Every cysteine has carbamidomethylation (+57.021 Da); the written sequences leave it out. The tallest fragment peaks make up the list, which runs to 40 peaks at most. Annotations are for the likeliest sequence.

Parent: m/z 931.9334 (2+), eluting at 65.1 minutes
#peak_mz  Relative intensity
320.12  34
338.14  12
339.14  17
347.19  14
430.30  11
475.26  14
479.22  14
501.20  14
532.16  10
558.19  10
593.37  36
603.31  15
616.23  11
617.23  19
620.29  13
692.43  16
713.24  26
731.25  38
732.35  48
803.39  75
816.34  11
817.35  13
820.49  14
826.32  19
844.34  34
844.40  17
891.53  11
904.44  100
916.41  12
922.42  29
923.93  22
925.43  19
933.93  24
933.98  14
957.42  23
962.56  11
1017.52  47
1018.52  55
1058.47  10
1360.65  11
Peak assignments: nothing assigned
Match: none found
Neutral mass: 1861.852 Da

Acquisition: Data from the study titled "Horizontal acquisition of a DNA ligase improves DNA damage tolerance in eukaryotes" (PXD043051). Species sampled: Adineta vaga. Cleavage enzyme: trypsin. Instrument: timsTOF Pro.